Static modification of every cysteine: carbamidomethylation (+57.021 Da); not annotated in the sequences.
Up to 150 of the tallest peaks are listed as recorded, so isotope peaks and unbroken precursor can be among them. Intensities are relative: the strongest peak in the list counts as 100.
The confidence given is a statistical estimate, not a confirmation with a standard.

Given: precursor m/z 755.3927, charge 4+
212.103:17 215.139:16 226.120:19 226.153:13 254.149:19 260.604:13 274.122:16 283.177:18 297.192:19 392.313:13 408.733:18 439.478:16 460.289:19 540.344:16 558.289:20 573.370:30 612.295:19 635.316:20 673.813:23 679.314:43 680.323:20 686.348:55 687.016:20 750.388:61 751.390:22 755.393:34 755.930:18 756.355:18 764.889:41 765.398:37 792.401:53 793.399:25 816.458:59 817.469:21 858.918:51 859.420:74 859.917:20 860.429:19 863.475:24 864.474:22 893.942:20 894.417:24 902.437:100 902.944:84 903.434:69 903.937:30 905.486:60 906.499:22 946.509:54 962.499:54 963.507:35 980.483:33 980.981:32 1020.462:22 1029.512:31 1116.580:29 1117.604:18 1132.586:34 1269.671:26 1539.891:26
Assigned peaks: internal GPG at 212.103, internal TL at 215.139, internal PGV at 254.149, y(4) at 460.289, y(9)-NH3++ at 558.289, y(5) at 573.370, b(7) at 679.314, b(7) isotope at 680.323, y(19)+++ at 686.348, y(13)++ at 764.889, y(13)++ isotope at 765.398, b(8) at 792.401, b(8) isotope at 793.399, y(15)++ at 858.918, y(15)++ isotope at 859.420, y(15)++ 2nd isotope at 859.917, y(16)++ at 902.437, y(16)++ isotope at 902.944, b(9) at 905.486, y(8) at 946.509, b(10) at 962.499, b(10) isotope at 963.507, y(18)++ at 980.483, y(18)++ isotope at 980.981, b(12) at 1116.580, y(9) at 1132.586, y(10) at 1269.671
Proposed peptide: GDNVGHVIIGPGVSGMGTTHWNQMLATLR
Confidence: 0.90
Mods: none
Precursor error: +15.0 ppm
Intensity explained: 57%
Bonds covered: 14 of 28
Protein match: Synaptotagmin-12 (Syt12, Q920N7)
Protein's organism: Mus musculus

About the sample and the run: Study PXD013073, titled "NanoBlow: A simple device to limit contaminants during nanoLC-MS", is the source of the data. Species sampled: Mus musculus. Experimental condition: material: brain tryptic digest; dose: 100 ng peptide injected. Digestion protease: trypsin. The fragmentation method was HCD, and the measurements were made on Q Exactive.